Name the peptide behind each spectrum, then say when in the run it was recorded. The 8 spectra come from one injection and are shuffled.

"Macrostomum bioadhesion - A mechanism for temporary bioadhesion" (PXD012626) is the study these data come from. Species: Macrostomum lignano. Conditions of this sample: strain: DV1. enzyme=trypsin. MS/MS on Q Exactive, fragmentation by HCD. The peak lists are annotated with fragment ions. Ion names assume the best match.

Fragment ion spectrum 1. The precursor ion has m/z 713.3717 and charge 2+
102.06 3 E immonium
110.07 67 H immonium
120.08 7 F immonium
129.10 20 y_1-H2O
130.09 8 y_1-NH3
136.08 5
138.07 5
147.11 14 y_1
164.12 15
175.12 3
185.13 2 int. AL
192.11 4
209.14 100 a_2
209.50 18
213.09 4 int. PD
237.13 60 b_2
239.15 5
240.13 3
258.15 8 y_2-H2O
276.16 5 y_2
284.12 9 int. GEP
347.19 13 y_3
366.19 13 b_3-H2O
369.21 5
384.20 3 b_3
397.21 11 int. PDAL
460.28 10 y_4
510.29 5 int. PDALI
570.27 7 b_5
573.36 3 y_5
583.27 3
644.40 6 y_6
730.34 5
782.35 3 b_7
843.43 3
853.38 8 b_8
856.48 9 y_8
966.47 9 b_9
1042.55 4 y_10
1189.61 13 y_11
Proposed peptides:
1) HVFGEPDALIAEK (confident)
Elution time: 34.0 minutes

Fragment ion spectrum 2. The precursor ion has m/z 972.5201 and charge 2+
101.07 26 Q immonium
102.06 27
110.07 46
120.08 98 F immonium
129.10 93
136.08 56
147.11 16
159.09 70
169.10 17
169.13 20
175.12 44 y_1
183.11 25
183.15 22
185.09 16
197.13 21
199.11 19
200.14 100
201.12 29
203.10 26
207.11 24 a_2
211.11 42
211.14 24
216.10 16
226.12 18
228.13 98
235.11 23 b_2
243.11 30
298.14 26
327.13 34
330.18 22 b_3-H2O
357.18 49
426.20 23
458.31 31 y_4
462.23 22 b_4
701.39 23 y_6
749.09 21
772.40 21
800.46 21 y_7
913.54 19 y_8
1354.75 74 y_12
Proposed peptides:
1) FSLNQPAC(+57.02)LLVQDAIVR (confident)
Elution time: 55.1 minutes

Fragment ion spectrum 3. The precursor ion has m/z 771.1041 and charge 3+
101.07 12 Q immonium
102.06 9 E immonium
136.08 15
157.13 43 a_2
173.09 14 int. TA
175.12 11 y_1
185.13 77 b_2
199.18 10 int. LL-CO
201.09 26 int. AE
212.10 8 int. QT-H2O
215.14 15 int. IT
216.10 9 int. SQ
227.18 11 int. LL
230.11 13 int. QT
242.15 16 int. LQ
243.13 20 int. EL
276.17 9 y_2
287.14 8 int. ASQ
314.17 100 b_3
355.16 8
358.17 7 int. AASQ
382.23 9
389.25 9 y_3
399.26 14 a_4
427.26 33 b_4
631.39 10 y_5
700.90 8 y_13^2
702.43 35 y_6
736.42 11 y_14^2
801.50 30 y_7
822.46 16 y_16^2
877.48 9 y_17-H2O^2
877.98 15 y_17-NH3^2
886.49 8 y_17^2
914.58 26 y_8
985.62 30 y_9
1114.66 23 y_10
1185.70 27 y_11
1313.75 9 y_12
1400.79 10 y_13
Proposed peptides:
1) LAELLQTAASQAEALVANKITR (confident)
Elution time: 59.6 minutes

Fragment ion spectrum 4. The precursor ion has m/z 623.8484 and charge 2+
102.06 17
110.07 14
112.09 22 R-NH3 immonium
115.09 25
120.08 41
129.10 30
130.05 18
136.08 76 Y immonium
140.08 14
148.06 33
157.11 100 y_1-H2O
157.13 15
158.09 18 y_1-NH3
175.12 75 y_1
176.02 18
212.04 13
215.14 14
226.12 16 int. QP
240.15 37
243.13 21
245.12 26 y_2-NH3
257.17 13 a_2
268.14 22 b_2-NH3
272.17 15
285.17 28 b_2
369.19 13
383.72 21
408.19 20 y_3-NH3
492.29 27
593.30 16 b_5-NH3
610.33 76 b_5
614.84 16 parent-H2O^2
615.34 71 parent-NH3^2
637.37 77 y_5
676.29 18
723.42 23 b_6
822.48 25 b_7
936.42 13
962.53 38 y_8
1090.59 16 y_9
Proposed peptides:
1) RQPLDLVYSR (confident)
Elution time: 32.0 minutes

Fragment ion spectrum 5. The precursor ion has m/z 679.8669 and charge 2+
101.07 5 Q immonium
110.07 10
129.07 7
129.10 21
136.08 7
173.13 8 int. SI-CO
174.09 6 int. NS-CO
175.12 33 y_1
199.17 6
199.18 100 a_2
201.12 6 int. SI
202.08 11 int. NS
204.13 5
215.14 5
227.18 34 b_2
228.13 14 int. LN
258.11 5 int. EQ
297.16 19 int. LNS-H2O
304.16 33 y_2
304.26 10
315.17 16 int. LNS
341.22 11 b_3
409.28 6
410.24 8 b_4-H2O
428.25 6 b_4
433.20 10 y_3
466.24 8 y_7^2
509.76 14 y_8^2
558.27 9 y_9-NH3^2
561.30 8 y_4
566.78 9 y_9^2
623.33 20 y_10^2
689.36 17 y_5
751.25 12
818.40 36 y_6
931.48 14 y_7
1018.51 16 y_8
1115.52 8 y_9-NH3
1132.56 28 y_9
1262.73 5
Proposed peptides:
1) ILNSIEQKEER (confident)
Elution time: 22.5 minutes

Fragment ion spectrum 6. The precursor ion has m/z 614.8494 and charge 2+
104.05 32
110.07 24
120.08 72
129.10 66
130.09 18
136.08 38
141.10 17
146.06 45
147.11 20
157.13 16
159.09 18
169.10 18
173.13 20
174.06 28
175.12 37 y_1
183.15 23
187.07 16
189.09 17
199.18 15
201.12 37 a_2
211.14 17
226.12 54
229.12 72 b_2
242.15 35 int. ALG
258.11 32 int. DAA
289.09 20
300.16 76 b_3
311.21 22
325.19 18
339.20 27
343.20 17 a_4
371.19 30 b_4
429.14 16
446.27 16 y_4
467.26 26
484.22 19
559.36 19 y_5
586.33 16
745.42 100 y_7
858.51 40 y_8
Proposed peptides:
1) LDAALGELSALR (confident)
Elution time: 44.9 minutes

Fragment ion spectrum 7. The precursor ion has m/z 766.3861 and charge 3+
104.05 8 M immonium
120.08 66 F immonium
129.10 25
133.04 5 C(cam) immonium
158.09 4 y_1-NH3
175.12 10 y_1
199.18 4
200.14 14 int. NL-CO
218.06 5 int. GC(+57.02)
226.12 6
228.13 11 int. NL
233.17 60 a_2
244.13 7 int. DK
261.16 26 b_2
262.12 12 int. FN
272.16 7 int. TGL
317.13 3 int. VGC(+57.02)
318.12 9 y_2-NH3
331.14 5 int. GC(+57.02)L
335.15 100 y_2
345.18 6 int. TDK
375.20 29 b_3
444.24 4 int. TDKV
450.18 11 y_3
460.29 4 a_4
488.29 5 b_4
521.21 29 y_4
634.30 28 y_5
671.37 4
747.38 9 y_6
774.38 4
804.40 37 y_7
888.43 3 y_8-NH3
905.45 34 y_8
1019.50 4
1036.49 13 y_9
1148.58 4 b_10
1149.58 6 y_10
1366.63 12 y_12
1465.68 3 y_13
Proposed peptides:
1) LFNLTDKVGC(+57.02)LMTGLLADC(+57.02)R (confident)
Elution time: 61.3 minutes

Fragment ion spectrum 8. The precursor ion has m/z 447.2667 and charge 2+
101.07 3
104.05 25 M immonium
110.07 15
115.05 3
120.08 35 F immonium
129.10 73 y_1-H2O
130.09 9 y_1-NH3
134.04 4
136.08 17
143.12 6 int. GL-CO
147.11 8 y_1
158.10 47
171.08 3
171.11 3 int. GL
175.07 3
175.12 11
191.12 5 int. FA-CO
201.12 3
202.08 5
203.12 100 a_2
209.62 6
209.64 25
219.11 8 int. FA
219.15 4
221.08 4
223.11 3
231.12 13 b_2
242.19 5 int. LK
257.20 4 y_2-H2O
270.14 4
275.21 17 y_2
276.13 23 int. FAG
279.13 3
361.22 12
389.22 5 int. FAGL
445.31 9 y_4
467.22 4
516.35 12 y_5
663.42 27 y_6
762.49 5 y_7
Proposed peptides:
1) MVFAGLKK (confident)
Elution time: 27.4 minutes